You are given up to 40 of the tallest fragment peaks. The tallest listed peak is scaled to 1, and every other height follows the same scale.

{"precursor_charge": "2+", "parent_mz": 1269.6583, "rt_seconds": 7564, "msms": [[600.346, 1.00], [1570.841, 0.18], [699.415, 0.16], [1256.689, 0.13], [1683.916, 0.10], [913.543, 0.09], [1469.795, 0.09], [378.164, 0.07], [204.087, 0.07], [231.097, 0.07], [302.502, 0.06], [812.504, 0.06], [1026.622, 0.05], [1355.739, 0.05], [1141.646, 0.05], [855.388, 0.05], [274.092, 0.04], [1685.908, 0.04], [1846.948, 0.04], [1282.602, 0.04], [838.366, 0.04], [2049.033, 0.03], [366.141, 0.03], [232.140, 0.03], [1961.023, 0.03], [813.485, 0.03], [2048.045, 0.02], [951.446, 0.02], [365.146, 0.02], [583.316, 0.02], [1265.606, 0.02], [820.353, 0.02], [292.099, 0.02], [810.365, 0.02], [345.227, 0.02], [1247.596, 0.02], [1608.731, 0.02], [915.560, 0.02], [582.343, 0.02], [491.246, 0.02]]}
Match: TEFLSNYLTNVDDITLVPGTLGR
ID confidence: 99%
Lower-ranked matches: none close
Calculated mass: 2537.3013 Da | Precursor error: +0.3 ppm | Matched intensity: 85% | Bond coverage: 17 of 22 | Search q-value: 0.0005 | Source protein: Autotaxin (ENPP2, Q13822)
Annotation: {"232.140": "y(2)", "345.227": "y(3)", "600.346": "y(6)", "699.415": "y(7)", "812.504": "y(8)", "913.543": "y(9)", "1026.622": "y(10)", "1141.646": "y(11)", "1256.689": "y(12)", "1355.739": "y(13)", "1469.795": "y(14)", "1570.841": "y(15)", "1683.916": "y(16)", "1961.023": "y(18)", "2048.045": "y(19)", "231.097": "b(2)", "378.164": "b(3)", "491.246": "b(4)", "855.388": "b(7)", "582.343": "y(6)-H2O", "583.316": "y(6)-NH3", "838.366": "b(7)-NH3", "951.446": "b(8)-NH3", "1265.606": "b(11)-NH3", "1608.731": "b(14)-NH3", "365.146": "internal SNY", "2049.033": "y(19) 13C"}

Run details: The analysed material came from Homo sapiens. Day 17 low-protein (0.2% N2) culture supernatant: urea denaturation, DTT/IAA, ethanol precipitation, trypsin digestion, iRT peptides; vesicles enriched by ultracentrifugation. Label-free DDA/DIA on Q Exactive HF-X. The sample: method: label-free LC-MS/MS, Q Exactive HF-X. The sample was digested using trypsin. The data were collected using HCD fragmentation.